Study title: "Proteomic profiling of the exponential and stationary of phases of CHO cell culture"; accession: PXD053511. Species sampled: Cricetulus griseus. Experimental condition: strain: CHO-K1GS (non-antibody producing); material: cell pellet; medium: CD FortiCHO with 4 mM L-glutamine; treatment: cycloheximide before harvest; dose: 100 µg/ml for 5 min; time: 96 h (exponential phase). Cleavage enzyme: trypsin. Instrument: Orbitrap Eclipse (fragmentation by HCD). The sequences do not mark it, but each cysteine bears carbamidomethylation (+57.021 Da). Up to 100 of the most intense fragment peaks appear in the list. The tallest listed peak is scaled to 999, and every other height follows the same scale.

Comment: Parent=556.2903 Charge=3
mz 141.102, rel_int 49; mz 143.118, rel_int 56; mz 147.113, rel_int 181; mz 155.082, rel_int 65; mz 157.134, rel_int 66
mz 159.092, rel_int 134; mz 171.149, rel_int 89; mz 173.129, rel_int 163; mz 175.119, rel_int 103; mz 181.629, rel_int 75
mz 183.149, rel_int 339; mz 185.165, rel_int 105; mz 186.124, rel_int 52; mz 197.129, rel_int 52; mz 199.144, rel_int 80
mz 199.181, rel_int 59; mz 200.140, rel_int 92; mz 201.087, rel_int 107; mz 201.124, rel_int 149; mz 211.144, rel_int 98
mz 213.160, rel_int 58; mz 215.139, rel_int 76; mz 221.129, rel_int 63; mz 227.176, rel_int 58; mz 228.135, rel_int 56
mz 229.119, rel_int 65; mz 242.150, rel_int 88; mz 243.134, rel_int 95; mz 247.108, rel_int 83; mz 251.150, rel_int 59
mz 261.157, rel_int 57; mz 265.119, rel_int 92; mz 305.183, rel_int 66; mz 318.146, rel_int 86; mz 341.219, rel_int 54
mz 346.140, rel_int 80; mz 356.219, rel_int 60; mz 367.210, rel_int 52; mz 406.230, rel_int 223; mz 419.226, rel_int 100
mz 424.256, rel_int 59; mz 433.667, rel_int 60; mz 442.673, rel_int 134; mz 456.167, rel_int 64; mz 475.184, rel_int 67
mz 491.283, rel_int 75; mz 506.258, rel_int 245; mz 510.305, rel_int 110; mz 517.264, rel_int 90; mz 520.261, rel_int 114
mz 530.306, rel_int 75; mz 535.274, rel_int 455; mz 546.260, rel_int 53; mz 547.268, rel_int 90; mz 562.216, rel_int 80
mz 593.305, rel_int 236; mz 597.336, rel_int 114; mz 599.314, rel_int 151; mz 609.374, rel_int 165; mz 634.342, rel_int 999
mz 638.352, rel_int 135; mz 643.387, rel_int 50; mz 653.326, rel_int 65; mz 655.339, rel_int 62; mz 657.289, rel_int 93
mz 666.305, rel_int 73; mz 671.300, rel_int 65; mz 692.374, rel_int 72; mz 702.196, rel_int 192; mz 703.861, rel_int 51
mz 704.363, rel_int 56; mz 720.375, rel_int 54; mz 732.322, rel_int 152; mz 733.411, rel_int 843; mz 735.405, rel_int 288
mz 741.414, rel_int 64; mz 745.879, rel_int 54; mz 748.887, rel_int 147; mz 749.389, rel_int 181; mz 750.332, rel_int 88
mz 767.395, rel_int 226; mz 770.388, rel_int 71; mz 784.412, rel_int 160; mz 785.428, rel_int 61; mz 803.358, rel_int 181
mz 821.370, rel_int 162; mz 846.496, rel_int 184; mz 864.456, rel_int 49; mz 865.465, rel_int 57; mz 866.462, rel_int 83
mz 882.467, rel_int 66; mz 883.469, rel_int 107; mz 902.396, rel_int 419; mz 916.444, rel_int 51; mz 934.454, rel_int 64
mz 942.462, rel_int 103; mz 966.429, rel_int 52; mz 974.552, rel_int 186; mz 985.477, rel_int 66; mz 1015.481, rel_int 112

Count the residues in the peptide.
The peptide is 16 residues long.

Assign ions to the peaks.
147.113 is y1 +K, 305.183 is y3 +SA, 406.230 is y4 +T, 535.274 is y5 +E, 634.342 is y6 +V, 733.411 is y7 +V, 367.210 is y7^2+, 846.496 is y8 +I, 974.552 is y10 +GA, 750.332 is b7, 821.370 is b8 +A, 934.454 is b9 +I, 200.140 is y2-H2O, 201.124 is y2-NH3, 517.264 is y5-H2O, 346.140 is b3-H2O, 475.184 is b4-H2O, 562.216 is b5-H2O, 732.322 is b7-H2O, 803.358 is b8-H2O, 916.444 is b9-H2O, 265.119 is a2, 242.150 is int IGA, 341.219 is int GAIV

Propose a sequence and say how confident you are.
  EYAESIGAIVVETSAK: very high, 99%

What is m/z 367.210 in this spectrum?
m/z 367.210 = y7^2+; the last 7 residues (VVETSAK), charge 2+.